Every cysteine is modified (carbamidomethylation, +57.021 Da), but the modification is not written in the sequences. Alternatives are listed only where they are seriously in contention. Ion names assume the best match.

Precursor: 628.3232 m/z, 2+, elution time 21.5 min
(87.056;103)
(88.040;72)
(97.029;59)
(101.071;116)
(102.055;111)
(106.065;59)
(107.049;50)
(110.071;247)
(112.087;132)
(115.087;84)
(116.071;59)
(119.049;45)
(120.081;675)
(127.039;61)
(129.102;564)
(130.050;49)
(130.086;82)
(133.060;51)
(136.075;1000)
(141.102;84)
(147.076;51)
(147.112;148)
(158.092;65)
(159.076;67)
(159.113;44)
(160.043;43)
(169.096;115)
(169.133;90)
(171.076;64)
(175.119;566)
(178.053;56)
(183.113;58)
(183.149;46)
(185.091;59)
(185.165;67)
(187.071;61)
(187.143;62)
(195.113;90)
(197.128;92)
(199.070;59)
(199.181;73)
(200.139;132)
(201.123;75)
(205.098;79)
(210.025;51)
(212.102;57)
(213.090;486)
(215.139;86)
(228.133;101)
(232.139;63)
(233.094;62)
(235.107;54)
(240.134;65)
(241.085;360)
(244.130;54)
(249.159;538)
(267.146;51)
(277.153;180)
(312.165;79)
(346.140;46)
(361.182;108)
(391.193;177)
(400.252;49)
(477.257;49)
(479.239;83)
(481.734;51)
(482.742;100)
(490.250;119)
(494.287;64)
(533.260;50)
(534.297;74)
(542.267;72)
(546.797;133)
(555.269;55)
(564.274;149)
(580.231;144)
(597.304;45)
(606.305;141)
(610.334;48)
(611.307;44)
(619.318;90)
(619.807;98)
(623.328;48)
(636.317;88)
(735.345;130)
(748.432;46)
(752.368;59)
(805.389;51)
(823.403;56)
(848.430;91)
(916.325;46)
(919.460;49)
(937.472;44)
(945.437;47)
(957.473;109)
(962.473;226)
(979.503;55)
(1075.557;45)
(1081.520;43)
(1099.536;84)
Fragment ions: y1 at 175.119 | y3 at 494.287 | y4 at 623.328 | y4 2+ at 312.165 | y5 at 752.368 | y7 at 979.503 | y7 2+ at 490.250 | y8 2+ at 546.797 | b2 at 277.153 | b3 at 391.193 | b8 at 1081.520 | y1-NH3 at 158.092 | y3-NH3 at 477.257 | y4-NH3 at 606.305 | y5-NH3 at 735.345 | y6-NH3 at 848.430 | y7-NH3 at 962.473 | y7-NH3 2+ at 481.734 | y8-NH3 at 1075.557 | a2 at 249.159 | prec-H2O 2+ at 619.318 | prec-NH3 2+ at 619.807 | imm N at 87.056 | imm E at 102.055 | imm R-NH3 at 112.087 | imm Y at 136.075
Best hit: YLNLEEYRR - high, 99%
Mods: none
Precursor mass error: -3.1 ppm
Share of listed intensity explained: 38%
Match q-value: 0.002
Neutral mass: 1254.632 Da
Stretches of unproven order: Y7-R8

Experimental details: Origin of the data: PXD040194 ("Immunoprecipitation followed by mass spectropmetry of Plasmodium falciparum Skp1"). The sample was taken from Plasmodium falciparum 3D7. Protease for the digest: trypsin. The fragmentation method was HCD, and the measurements were made on Q Exactive HF.